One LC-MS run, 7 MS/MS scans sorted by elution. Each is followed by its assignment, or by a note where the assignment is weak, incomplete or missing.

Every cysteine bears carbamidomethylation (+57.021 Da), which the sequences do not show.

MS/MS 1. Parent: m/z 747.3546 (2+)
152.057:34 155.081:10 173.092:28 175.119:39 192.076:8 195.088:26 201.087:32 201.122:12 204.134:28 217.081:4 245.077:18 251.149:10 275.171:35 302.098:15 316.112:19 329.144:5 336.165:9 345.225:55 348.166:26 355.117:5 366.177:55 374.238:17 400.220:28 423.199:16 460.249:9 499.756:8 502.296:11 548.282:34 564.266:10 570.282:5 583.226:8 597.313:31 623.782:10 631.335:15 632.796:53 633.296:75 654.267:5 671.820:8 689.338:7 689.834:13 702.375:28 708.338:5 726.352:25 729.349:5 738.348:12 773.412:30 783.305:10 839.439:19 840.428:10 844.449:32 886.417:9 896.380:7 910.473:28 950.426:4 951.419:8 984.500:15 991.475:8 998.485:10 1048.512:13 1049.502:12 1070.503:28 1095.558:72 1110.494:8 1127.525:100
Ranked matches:
* DLHGCALEHDAVR with an M+1 precursor: high, 99%
Formula: C61H97N21O21S | Bond coverage: 11 of 12 | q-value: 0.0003 | Observed mass: 1492.695 Da (M+1 peak) | Residues the ladder does not order: A11-V12
Identified fragments: y1 = 175.119; internal HG = 195.088; a2 = 201.122; internal LH = 251.149; y3 = 345.225; b3-H2O = 348.166; internal HGC = 355.117; b3 = 366.177; b4 = 423.199; y4 = 460.249; y10^2 = 564.266; b5 = 583.226; y5 = 597.313; y11^2 = 632.796; y11^2 iso1 = 633.296; b6 = 654.267; y12^2 = 689.338; y12^2 iso1 = 689.834; y6-H2O = 708.338; y6 = 726.352; y7 = 839.439; y8 = 910.473; y9 = 1070.503; y10-NH3 = 1110.494; y10 = 1127.525

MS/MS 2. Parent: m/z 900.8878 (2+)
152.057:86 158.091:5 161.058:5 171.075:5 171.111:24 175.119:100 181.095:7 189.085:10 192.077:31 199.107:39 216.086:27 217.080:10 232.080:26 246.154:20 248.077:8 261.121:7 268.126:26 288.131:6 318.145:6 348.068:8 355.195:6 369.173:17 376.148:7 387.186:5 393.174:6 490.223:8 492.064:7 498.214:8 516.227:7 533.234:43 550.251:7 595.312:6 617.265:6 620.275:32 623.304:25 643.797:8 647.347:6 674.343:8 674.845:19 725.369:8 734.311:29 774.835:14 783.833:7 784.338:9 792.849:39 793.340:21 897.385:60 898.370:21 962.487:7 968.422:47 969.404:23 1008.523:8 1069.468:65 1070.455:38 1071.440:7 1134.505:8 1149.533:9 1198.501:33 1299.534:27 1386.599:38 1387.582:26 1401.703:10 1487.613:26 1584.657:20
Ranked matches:
* SEPTSTETAYNGN(-nh3)GYAR: medium, 65%
Observed mass: 1799.761 Da
Identified fragments: y1-NH3 = 158.091; internal PT-CO = 171.111; y1 = 175.119; internal PT-H2O = 181.095; a2 = 189.085; internal PT = 199.107; b2 = 217.080; y2 = 246.154; internal PTST = 387.186; internal PTSTE = 516.227; y6 = 620.275; y7 = 734.311; y15-H2O^2 = 783.833; y15-NH3^2 = 784.338; y15^2 = 792.849; y8 = 897.385; y9 = 968.422; y10 = 1069.468; y11 = 1198.501; y12 = 1299.534; y13 = 1386.599; y14 = 1487.613; y15 = 1584.657

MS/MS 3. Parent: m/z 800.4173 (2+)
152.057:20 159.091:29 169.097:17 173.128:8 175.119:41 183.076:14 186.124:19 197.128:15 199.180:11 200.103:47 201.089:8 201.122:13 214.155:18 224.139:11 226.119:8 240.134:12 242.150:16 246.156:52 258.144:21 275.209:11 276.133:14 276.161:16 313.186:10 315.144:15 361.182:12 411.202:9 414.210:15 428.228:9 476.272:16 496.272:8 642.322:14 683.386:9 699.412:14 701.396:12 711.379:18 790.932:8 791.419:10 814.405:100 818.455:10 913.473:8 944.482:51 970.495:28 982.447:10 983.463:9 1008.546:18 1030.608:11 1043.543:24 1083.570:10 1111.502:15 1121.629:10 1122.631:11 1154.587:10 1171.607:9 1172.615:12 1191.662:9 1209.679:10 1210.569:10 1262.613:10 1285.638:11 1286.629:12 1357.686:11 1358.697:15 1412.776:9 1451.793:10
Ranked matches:
* AQLSDLGVPGAIDDAR with an M+2 precursor: high, 99%
Formula: C67H112N20O25 | Bond coverage: 9 of 15 | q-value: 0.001 | Observed mass: 1598.820 Da (M+2 peak) | Residues the ladder does not order: A1-Q2, S4-D5, P9-D13
Identified fragments: y1 = 175.119; b2-NH3 = 183.076; b2 = 200.103; internal PGA = 226.119; internal GAI = 242.150; y2 = 246.156; b3 = 313.186; y3 = 361.182; y6-H2O = 642.322; y8 = 814.405; y9 = 913.473; y10 = 970.495; y11 = 1083.570; y13 = 1285.638

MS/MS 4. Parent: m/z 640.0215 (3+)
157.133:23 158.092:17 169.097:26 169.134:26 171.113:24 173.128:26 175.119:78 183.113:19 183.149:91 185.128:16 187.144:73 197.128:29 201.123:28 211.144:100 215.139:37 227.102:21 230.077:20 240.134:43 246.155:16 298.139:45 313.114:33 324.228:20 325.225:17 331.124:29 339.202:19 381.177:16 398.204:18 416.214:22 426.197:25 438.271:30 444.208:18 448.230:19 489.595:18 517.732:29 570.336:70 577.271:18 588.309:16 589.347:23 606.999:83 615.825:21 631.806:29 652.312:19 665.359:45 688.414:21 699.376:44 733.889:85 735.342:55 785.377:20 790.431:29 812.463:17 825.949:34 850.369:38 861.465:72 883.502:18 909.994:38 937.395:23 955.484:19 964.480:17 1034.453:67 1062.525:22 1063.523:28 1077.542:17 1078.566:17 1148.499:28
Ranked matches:
* VPAAIHVVPEALEGGPIAR, carrying a sodium ion in place of a proton (+21.982 Da) at an undetermined site: fairly high, 90%
Observed mass: 1917.043 Da
Identified fragments: y1-NH3 = 158.092; a2 = 169.134; y1 = 175.119; b2 = 197.128; internal PAA = 240.134; y2 = 246.155; b4 = 339.202; y6 = 570.336; b6 = 589.347; y18^3 = 606.999; y12^2 = 615.825; y13^2 = 665.359; b7 = 688.414; y7 = 699.376; y14^2 = 733.889; y15^2 = 790.431; y8 = 812.463; y16^2 = 825.949; y17^2 = 861.465; y9 = 883.502; y18^2 = 909.994

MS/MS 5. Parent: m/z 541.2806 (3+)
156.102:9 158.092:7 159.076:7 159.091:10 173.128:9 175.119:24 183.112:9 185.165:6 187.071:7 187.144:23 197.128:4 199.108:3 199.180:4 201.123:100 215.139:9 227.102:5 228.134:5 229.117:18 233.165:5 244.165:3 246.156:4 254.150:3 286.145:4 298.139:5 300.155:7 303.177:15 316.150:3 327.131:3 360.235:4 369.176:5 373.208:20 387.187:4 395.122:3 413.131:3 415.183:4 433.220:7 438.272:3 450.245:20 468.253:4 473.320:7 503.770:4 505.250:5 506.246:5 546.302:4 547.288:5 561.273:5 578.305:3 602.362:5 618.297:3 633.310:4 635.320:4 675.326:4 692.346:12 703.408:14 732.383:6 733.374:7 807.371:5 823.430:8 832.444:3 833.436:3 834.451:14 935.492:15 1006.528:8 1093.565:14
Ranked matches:
* DIADISATMTELGKR with an M+1 precursor: high, 99%
Formula: C67H117N19O25S | Bond coverage: 12 of 14 | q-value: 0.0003 | Observed mass: 1620.820 Da (M+1 peak) | Residues the ladder does not order: D1-I2, G13-K14
Identified fragments: y1-NH3 = 158.092; internal SA = 159.076; y1 = 175.119; internal AD = 187.071; a2 = 201.123; b2 = 229.117; internal DIS-H2O = 298.139; b3 = 300.155; internal DIS = 316.150; y3 = 360.235; internal ISAT = 373.208; a4 = 387.187; b4 = 415.183; y8^2 = 468.253; y4 = 473.320; y9^2 = 503.770; y10^2 = 547.288; y5 = 602.362; y6 = 703.408; y7 = 834.451; y8 = 935.492; y9 = 1006.528; y10 = 1093.565

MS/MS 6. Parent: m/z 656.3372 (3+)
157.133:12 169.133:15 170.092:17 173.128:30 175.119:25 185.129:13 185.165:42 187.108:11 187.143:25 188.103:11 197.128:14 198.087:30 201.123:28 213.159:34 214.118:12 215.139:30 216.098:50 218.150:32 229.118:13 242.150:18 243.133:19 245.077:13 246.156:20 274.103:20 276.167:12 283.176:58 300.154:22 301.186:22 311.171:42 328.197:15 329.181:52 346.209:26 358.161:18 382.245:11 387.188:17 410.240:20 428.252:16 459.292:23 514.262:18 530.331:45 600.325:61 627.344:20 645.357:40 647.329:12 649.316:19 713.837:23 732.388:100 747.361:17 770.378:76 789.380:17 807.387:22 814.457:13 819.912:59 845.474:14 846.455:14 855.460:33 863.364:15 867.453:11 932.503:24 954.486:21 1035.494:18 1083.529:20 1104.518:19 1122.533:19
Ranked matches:
* GGTLVLEDVESLSDALQAK, carrying a sodium ion in place of a proton (+21.982 Da) at an undetermined site: fairly high, 90%
Observed mass: 1965.990 Da
Identified fragments: internal AL-CO = 157.133; internal AL = 185.129; internal LV-CO = 185.165; internal TL-CO = 187.143; a3 = 188.103; internal TL-H2O = 197.128; b3-H2O = 198.087; y2-NH3 = 201.123; internal LV = 213.159; internal TL = 215.139; b3 = 216.098; y2 = 218.150; internal LQ = 242.150; internal LE = 243.133; internal ED = 245.077; internal SDA = 274.103; internal DAL = 300.154; a4 = 301.186; b4-H2O = 311.171; y3-H2O = 328.197; b4 = 329.181; y3 = 346.209; internal LED = 358.161; internal LSDA = 387.188; b5-H2O = 410.240; b5 = 428.252; y4 = 459.292; y5 = 530.331; y6-H2O = 627.344; y6 = 645.357; y12^2 = 649.316; y13^2 = 713.837; y7 = 732.388; y14^2 = 770.378; y15^2 = 819.912; y8 = 845.474; y16-H2O^2 = 867.453; y9 = 932.503; b10 = 1035.494; y10 = 1083.529; b11-H2O = 1104.518; b11 = 1122.533

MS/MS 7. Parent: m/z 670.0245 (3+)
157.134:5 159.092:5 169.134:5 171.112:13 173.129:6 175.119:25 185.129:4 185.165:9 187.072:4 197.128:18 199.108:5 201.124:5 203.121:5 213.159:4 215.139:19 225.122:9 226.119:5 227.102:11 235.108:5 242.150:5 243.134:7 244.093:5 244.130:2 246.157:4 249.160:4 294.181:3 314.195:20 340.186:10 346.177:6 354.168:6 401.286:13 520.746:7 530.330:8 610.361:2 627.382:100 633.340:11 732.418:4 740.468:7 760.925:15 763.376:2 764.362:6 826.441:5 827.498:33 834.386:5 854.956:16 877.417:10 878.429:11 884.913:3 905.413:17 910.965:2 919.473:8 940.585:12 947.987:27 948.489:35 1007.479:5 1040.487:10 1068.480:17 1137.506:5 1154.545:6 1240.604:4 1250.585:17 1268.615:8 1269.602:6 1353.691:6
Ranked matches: none found
Observed mass: 2007.052 Da

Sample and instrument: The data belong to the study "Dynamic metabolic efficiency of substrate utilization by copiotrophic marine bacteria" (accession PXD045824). Organisms in this study: Alteromonas macleodii and Ruegeria pomeroyi DSS-3. Recorded for this sample: strain: DSS-3; material: cells; medium: glucose + acetate. Digested with trypsin. MS used: Orbitrap Fusion.